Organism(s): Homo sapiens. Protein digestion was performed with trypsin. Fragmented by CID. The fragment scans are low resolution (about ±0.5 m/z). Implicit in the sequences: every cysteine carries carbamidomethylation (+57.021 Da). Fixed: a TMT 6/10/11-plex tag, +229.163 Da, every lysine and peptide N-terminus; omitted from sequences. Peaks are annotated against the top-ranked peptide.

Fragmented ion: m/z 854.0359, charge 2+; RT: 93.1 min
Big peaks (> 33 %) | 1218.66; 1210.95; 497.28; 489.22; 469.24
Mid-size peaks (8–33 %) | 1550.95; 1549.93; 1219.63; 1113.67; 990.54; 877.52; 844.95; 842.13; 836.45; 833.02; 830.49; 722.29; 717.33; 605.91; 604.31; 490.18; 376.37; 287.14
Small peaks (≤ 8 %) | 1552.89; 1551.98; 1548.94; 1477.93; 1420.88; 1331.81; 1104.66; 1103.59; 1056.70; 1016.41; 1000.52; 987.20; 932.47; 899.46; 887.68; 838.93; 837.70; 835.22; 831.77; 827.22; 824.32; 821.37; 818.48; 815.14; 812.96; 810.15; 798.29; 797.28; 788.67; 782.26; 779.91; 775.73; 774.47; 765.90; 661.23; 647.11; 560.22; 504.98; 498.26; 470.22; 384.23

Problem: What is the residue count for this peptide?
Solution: The peptide is 11 residues long.

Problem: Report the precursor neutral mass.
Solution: It is 1706.057 Da, since (m/z − 1.00728) × 2 gives that value.

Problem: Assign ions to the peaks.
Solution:
y1 +K 376.37
y2 +I 489.22
y3 +D 604.31
y4 +L 717.33
y5 +L 830.49
y7 +PW 1113.67
y8++ +P 605.91
y10 +PI 1420.88
b1 +G 287.14
b2 +P 384.23
b3 +I 497.28
b6 +PPW 877.52
b7 +L 990.54
b8 +L 1103.59
b9 +D 1218.66
b10 +I 1331.81
a3 469.24
parent-H2O++ 844.95
y2 13C 490.18
b3 13C 498.26
b8 13C 1104.66
b9 13C 1219.63

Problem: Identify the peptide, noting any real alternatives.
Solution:
* GPIPPWLLDIK	0.99

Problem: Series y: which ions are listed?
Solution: y1, y2, y3, y4, y5, y7, y8 and y10.